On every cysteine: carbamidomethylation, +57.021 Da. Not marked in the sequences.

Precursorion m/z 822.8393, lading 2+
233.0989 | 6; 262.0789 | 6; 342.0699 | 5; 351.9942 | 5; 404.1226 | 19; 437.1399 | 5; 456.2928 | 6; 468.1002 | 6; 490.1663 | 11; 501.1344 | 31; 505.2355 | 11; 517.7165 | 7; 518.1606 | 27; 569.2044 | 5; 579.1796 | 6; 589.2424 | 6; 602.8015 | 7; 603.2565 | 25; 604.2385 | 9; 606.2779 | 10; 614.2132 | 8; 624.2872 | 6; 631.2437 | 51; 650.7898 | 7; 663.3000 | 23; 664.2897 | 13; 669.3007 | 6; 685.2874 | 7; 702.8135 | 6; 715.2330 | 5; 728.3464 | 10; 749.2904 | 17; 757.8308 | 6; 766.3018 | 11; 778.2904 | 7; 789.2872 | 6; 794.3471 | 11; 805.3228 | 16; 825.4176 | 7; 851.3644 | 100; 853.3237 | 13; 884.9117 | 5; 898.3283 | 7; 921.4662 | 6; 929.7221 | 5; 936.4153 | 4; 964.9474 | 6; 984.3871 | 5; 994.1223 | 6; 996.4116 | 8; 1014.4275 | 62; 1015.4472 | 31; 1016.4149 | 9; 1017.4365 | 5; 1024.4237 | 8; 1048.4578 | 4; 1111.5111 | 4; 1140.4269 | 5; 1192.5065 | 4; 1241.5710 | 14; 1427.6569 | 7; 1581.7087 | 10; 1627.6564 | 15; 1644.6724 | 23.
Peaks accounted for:
m/z 505.2355: y4+
m/z 606.2779: y5+ +T
m/z 663.3000: y6+ +G
m/z 794.3471: y7+ +M
m/z 851.3644: y8+ +G
m/z 1014.4275: y9+ +Y
m/z 1241.5710: y11+ +NL
m/z 404.1226: b3+ +CEN
m/z 518.1606: b4+ +N
m/z 631.2437: b5+ +L
m/z 1140.4269: b10+
m/z 996.4116: y9-H2O+
m/z 669.3007: y12-H2O++
m/z 501.1344: b4-NH3+
m/z 614.2132: b5-NH3+
m/z 490.1663: a4+
m/z 603.2565: a5+
m/z 1644.6724: parent+
Best candidate: CENNLYGMGTSNER
ID confidence: very high
Elemental formula: C64H101N21O26S2; Protein: Pyruvate dehydrogenase E1 component subunit alpha, testis-specific form, mitochondrial (Pdha2, P35487); Residues: 223-236; Protein's organism: Mus musculus; Precursor neutral mass: 1643.664 Da; Order not shown by the fragments: C1-N3, S11-R14

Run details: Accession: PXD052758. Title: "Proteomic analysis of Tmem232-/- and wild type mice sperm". Sample organism: Mus musculus. Experimental condition: material: sperm from caudal epididymis; time: 8 weeks old; multiplexed genotypes: Tmem232 knockout and wild type. Proteins were proteolysed with trypsin. The mass spectrometer used for acquisition was timsTOF Pro. Fragments with a clear isotope pattern were recalculated as singly charged ions.